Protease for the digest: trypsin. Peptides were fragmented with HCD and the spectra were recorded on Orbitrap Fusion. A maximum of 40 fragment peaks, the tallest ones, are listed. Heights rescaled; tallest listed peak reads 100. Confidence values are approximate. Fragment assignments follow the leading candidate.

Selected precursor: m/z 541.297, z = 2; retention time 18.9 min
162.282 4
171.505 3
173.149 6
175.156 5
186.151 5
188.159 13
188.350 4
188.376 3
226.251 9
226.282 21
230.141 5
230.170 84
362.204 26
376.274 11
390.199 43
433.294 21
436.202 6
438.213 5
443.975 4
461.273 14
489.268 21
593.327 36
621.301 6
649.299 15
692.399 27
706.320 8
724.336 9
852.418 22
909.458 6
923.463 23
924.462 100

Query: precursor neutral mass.
1080.579 Da, obtained as 2 × (m/z − 1.00728).

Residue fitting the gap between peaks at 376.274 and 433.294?
Gap: 57.020 | Match: glycine (G) | Residue mass: 57.021

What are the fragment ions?
376.274 y(1) +K[TMT6plex]
433.294 y(2) +G
593.327 y(4) +CG
692.399 y(5) +V
390.199 b(2) +[TMT6plex]-CG
489.268 b(3) +V
649.299 b(5) +CG
706.320 b(6) +G
362.204 a(2)
461.273 a(3)
621.301 a(5)
230.170 cleaved tag

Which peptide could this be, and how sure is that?
#1 [TMT6plex]-CGVCGGK[TMT6plex] (prob. 85%)
#2 anything else (prob. 15%)